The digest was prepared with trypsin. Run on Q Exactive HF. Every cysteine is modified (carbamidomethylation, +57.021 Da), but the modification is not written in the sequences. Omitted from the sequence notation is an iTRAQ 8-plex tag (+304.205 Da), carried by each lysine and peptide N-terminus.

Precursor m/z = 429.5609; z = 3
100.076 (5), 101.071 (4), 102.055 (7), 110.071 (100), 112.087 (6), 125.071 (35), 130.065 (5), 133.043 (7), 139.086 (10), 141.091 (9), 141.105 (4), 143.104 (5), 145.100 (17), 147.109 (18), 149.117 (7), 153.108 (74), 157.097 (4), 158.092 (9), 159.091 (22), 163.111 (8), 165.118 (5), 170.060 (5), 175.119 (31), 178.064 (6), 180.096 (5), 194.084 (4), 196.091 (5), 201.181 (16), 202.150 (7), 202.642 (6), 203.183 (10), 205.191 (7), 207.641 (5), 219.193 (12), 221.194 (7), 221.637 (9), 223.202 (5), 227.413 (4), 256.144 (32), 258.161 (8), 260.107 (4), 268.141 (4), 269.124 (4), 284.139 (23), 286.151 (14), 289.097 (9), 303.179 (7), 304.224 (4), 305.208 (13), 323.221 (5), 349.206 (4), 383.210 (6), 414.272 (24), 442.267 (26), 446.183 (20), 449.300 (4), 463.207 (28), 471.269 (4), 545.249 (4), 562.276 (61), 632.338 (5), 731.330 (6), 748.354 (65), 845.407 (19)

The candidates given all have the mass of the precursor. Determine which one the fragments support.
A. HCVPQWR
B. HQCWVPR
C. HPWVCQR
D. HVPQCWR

Chosen: C (HPWVCQR). The number of matched b and y ions is 4 for A, 4 for B, 8 for C and 4 for D.

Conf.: 99%
Matched peaks: 101.071 imm Q, 110.071 imm H, 112.087 imm R-17, 133.043 imm C(cam), 158.092 y1-17, 159.091 imm W, 175.119 y1, 221.637 b1^2, 256.144 PW-28 internal, 260.107 VC internal, 284.139 PW internal, 286.151 y2-17, 289.097 CQ internal, 303.179 y2, 383.210 PWV internal, 414.272 a1, 442.267 b1, 446.183 y3-17, 463.207 y3, 545.249 y4-17, 562.276 y4, 731.330 y5-17, 748.354 y5, 845.407 y6